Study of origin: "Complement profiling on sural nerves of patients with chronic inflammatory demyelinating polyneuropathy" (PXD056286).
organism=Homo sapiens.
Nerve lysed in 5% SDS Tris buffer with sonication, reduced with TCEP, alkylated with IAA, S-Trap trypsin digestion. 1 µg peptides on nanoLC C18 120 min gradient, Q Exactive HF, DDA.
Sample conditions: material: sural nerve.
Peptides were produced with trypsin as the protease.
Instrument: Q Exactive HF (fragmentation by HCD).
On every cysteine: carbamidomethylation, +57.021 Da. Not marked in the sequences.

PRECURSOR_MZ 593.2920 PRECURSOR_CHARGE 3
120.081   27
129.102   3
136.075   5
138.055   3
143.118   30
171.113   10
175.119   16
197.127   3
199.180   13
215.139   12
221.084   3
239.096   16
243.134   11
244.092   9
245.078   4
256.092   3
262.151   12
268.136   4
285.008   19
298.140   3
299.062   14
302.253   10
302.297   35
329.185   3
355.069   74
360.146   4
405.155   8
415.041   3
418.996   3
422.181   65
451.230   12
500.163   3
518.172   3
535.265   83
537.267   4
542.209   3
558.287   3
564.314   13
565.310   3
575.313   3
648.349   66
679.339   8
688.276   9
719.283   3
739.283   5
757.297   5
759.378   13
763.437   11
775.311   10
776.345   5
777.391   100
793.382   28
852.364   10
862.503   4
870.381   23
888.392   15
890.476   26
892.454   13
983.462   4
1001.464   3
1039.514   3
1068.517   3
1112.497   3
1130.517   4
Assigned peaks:
  143.118 a2
  171.113 b2
  175.119 y1
  215.139 int IE-CO
  243.134 int IE
  245.078 int DE
  262.151 y2
  268.136 y4²⁺
  329.185 b4
  405.155 y3-NH3
  422.181 y3
  535.265 y4
  648.349 y5
  688.276 b7
  757.297 b8-H2O
  759.378 y6-H2O
  775.311 b8
  777.391 y6
  870.381 b9-H2O
  888.392 b9
  890.476 y7
  983.462 b10-H2O
  1130.517 b11
Match: GLGTDEDSLIEIICSR
Confidence: confident, 99%
Formula: C73H124N20O29S | Calculated mass: 1776.8564 Da | Error: -1.2 ppm | Cleavages seen: 11 of 15 | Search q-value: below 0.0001 | Order taken from the database: G1-L2, G3-T4, D5-D7